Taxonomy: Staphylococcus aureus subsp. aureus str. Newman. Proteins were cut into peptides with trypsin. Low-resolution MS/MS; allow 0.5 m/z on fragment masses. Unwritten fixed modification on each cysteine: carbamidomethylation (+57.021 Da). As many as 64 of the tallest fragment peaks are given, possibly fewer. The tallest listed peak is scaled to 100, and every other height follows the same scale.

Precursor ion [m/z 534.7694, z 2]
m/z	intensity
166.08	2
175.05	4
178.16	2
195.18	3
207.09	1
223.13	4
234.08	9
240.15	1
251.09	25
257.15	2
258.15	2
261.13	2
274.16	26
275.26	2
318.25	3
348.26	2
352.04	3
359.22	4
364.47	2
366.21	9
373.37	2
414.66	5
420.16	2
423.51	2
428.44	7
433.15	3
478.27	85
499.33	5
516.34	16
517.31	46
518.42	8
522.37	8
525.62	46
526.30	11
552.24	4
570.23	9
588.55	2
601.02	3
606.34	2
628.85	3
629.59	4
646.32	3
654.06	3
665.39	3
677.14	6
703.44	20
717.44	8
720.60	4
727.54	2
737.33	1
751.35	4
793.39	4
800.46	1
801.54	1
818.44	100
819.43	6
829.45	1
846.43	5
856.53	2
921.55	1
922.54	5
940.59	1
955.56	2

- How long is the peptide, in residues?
  9 residues long.

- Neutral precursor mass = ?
  With 1.00728 as the proton mass, (m/z − 1.00728) × 2 = 1067.524 Da.

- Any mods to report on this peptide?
  No.

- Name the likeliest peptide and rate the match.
  IHDGELQEK (confident, 99%)

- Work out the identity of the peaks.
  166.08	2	n/a
175.05	4	n/a
178.16	2	n/a
195.18	3	n/a
207.09	1	n/a
223.13	4	a2
234.08	9	n/a
240.15	1	n/a
251.09	25	b2
257.15	2	n/a
258.15	2	n/a
261.13	2	n/a
274.16	26	n/a
275.26	2	n/a
318.25	3	n/a
348.26	2	n/a
352.04	3	n/a
359.22	4	n/a
364.47	2	n/a
366.21	9	b3
373.37	2	n/a
414.66	5	n/a
420.16	2	n/a
423.51	2	n/a
428.44	7	n/a
433.15	3	n/a
478.27	85	y8++
499.33	5	y4-H2O
516.34	16	n/a
517.31	46	y4
518.42	8	y4 M+1
522.37	8	n/a
525.62	46	p-H2O++
526.30	11	n/a
552.24	4	b5
570.23	9	n/a
588.55	2	n/a
601.02	3	n/a
606.34	2	n/a
628.85	3	n/a
629.59	4	n/a
646.32	3	y5
654.06	3	n/a
665.39	3	b6
677.14	6	n/a
703.44	20	y6
717.44	8	n/a
720.60	4	n/a
727.54	2	n/a
737.33	1	n/a
751.35	4	n/a
793.39	4	b7
800.46	1	n/a
801.54	1	n/a
818.44	100	y7
819.43	6	y7 M+1
829.45	1	n/a
846.43	5	n/a
856.53	2	n/a
921.55	1	n/a
922.54	5	b8
940.59	1	n/a
955.56	2	n/a

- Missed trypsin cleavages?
  Count: 0.

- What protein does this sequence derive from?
  Aspartate--tRNA ligase (aspS, A6QHH2), residues 493 to 501.

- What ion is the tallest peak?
  The peak at m/z 818.44 is the ion y7, which here means the last 7 residues (DGELQEK), charge 1+.

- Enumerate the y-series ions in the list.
  y4, y5, y6, y7 and y8.